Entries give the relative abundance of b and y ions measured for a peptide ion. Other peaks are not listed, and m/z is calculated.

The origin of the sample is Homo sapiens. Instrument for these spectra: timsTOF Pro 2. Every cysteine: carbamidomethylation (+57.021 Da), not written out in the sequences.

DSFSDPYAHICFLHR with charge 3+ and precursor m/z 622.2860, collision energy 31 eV
491.756:62.01 "y7²⁺"
527.274:54.98 "y8²⁺"
567.249:37.01 "b10²⁺"
572.330:89.01 "y4"
608.806:41.99 "y9²⁺"
657.332:89.99 "y10²⁺"
714.846:100.00 "y11²⁺"
732.361:24.00 "y5"
758.362:11.00 "y12²⁺"
845.445:45.00 "y6"
982.504:25.00 "y7"
1053.541:39.99 "y8"
1313.657:10.00 "y10"

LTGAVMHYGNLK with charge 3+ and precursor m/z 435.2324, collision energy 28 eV
343.198:67.63 "b4"
366.195:100.00 "y6²⁺"
374.240:41.19 "y3"
431.261:38.23 "y4"
431.716:48.54 "y7²⁺"
481.250:91.16 "y8²⁺"
594.325:86.77 "y5"
731.383:80.86 "y6"
862.424:52.93 "y7"

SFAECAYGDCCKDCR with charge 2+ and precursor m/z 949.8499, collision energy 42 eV
306.145:70.46 "b3"
335.150:31.81 "y2"
435.187:54.54 "b4"
450.177:52.29 "y3"
595.218:45.46 "b5"
666.255:52.29 "b6"
829.319:100.00 "b7"
1013.360:88.62 "y7"
1070.381:50.00 "y8"
1233.445:27.27 "y9"
1564.550:27.27 "b13"

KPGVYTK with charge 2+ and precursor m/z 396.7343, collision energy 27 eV
248.160:8.66 "y2"
382.245:7.87 "b4"
411.224:100.00 "y3"
510.292:44.87 "y4"
545.308:40.16 "b5"
567.314:33.86 "y5"
646.356:44.09 "b6"
664.366:65.33 "y6"

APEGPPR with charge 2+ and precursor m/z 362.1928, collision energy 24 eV
175.119:26.59 "y1"
272.172:14.28 "y2"
355.161:3.66 "b4"
369.224:100.00 "y3"
555.289:18.27 "y5"

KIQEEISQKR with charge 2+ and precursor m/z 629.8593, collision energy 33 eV
628.330:19.36 "b5"
760.431:61.28 "y6"
889.474:17.74 "y7"
1017.532:70.95 "y8"
1130.616:100.00 "y9"

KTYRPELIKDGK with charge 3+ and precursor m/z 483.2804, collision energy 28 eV
549.314:47.36 "b4"
560.340:13.16 "y5"
651.364:71.04 "b11²⁺"
660.370:100.00 "y11²⁺"
673.424:46.04 "y6"
775.410:14.48 "b6"
1001.578:30.27 "b8"

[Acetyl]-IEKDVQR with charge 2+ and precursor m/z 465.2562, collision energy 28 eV
303.178:83.89 "y2"
402.246:74.17 "y3"
528.266:40.33 "b4"
645.368:19.36 "y5"
774.410:100.00 "y6"

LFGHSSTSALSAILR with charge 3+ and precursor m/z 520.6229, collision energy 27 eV
288.203:24.34 "y2"
401.287:18.73 "y3"
444.714:21.73 "b9²⁺"
455.240:20.97 "b4"
472.324:25.10 "y4"
542.272:3.74 "b5"
544.772:10.11 "b11²⁺"
559.356:100.00 "y5"
621.844:4.12 "y12²⁺"
629.304:8.24 "b6"
650.354:10.11 "y13²⁺"
672.440:10.49 "y6"
817.384:9.74 "b8"
888.421:19.47 "b9"
1088.537:23.60 "b11"

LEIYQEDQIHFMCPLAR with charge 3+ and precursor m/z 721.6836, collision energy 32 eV
243.134:47.41 "b2"
356.218:34.08 "b3"
456.293:17.04 "y4"
516.249:16.30 "y8²⁺"
519.281:34.08 "b4"
616.324:22.96 "y5"
636.821:33.33 "y10²⁺"
647.340:15.55 "b5"
694.334:8.15 "y11²⁺"
747.364:8.15 "y6"
758.855:11.11 "y12²⁺"
822.885:100.00 "y13²⁺"
894.432:37.04 "y7"
904.416:65.19 "y14²⁺"
960.958:57.76 "y15²⁺"
1019.468:9.63 "b8"
1025.480:21.48 "y16²⁺"
1031.491:37.77 "y8"
1132.552:17.77 "b9"
1144.575:20.74 "y9"

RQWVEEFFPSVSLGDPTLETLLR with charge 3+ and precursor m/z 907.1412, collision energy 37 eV
288.203:12.08 "y2"
401.287:59.33 "y3"
414.704:18.13 "b6²⁺"
471.246:24.17 "b3"
471.785:100.00 "y8²⁺"
488.238:20.32 "b7²⁺"
502.335:19.78 "y4"
529.298:19.23 "y9²⁺"
557.809:13.73 "y10²⁺"
561.772:26.93 "b8²⁺"
570.315:19.78 "b4"
610.298:38.45 "b9²⁺"
614.351:12.08 "y11²⁺"
631.377:55.52 "y5"
653.814:11.54 "b10²⁺"
657.867:5.49 "y12²⁺"
699.357:43.95 "b5"
703.349:24.72 "b11²⁺"
707.401:29.66 "y13²⁺"
744.461:11.54 "y6"
746.865:7.69 "b12²⁺"
799.443:24.17 "y15²⁺"
803.407:6.59 "b13²⁺"
828.400:6.59 "b6"
845.509:13.73 "y7"
872.978:25.27 "y16²⁺"
942.562:41.21 "y8"
946.512:5.49 "y17²⁺"
975.468:35.16 "b7"
1057.589:33.52 "y9"
1114.610:70.31 "y10"
1122.537:39.55 "b8"
1227.694:35.72 "y11"
1314.726:43.41 "y12"
1405.690:20.87 "b11"
1492.722:18.13 "b12"
1500.827:5.49 "y14"
1597.880:7.69 "y15"
1605.806:6.04 "b13"
1662.828:6.59 "b14"

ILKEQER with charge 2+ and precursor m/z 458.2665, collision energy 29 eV
227.175:4.28 "b2"
304.162:3.45 "y2"
432.220:30.62 "y3"
484.313:9.11 "b4"
561.263:100.00 "y4"
689.358:69.09 "y5"
802.442:33.94 "y6"